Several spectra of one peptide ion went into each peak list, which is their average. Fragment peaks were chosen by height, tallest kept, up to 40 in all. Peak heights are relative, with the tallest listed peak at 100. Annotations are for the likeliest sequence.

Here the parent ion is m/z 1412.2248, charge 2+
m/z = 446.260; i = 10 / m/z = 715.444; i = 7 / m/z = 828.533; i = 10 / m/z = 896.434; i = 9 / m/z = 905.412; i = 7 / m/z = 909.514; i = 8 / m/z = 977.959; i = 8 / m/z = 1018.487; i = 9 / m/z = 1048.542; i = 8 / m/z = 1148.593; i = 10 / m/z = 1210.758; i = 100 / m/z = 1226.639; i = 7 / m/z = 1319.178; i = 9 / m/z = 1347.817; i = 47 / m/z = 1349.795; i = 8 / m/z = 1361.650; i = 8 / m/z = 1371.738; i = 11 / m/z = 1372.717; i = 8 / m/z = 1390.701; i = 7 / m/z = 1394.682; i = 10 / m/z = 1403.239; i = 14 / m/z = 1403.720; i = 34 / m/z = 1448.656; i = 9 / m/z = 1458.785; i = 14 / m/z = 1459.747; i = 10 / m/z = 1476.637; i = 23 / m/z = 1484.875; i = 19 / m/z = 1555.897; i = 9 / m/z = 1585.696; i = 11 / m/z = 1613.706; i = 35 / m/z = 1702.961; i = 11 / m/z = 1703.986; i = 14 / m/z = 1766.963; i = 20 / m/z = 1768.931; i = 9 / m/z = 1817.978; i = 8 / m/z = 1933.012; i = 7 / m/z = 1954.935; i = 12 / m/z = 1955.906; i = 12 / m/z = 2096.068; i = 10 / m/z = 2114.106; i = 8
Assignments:
y7 715.444
y8 828.533
y12 1210.758
y13 1347.817
y14 1484.875
y15 1555.897
y16 1702.961
y17 1817.978
y17^2+ 909.514
y18 1933.012
y19 2096.068
y19^2+ 1048.542
y21^2+ 1148.593
y23^2+ 1226.639
y25^2+ 1319.178
b14 1476.637
b15 1613.706
a15 1585.696
prec-18^2+ 1403.239
prec-17^2+ 1403.720
y16 13C 1703.986
Best hit: GEANGVTVYDDFAHHPTAILATLAALR
Posterior probability: 99%
Mods: none; Calculated mass: 2822.4351 Da; Bonds covered: 13 of 26

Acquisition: Origin (species): Escherichia coli. Spectra were acquired by HCD fragmentation.